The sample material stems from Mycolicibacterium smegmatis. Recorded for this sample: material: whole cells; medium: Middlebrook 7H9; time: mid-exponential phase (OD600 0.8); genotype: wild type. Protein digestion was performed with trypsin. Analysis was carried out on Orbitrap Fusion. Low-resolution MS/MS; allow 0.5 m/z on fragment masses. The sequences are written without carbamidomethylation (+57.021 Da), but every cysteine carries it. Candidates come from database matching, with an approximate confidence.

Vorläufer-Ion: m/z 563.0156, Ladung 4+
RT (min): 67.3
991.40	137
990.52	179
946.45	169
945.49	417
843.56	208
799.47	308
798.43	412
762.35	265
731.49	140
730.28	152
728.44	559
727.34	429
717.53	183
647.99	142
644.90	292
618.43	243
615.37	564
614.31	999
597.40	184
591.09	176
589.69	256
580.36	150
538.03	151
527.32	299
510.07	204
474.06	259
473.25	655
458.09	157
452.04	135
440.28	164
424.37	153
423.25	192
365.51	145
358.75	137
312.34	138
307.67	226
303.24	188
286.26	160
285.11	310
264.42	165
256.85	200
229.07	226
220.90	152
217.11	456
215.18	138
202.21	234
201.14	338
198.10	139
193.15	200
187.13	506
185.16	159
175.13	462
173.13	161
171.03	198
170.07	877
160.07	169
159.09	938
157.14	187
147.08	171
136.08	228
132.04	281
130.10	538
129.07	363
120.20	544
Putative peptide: WDISREEMEQFALSSHQR, 99%
Mods: none; Calculated monoisotopic mass: 2248.0331 Da; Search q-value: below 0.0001; Protein match: Acetyl-CoA acetyltransferase (MSMEG_6008, A0R4Z5); Precursor neutral mass: 2248.033 Da
Ions assigned: [(120.20, "imm. F"), (157.14, "y(1)-H2O+"), (159.09, "imm. W"), (175.13, "y(1)+"), (303.24, "y(2)+"), (307.67, "y(5)++"), (423.25, "y(3)-NH3+"), (440.28, "y(3)+"), (473.25, "y(8)++"), (527.32, "y(4)+"), (614.31, "y(5)+"), (717.53, "b(11)-H2O++"), (727.34, "y(6)+"), (798.43, "y(7)+"), (945.49, "y(8)+"), (946.45, "y(8)+ isotope")]